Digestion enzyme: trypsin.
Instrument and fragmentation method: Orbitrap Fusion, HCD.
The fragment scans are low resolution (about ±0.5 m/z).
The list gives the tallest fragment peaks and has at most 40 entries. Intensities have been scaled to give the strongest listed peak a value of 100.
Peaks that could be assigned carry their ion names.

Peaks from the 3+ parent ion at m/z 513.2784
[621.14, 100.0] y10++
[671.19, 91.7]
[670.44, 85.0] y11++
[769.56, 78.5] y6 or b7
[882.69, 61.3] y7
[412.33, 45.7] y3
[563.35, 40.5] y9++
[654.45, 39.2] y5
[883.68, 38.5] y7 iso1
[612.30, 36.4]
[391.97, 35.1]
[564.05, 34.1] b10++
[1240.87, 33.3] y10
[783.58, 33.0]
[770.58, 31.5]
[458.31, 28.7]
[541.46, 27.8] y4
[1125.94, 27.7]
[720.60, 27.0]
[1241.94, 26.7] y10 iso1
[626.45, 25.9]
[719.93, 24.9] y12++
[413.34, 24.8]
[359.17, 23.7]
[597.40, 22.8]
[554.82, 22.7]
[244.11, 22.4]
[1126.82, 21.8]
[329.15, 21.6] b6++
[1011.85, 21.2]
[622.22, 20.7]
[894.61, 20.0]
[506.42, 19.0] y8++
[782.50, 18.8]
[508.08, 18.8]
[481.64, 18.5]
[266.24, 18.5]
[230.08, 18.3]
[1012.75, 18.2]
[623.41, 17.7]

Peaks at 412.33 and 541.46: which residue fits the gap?
The residue matching the gap of 129.13 is glutamate (E), residue mass 129.04.

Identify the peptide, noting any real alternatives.
VVVDNELDLEHKK - 0.99

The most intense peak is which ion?
m/z 621.14 is labelled y10++, which refers to the last 10 residues (DNELDLEHKK), charge 2+.

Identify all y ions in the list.
y3, y4, y5, y7, y8, y9, y10, y11 and y12.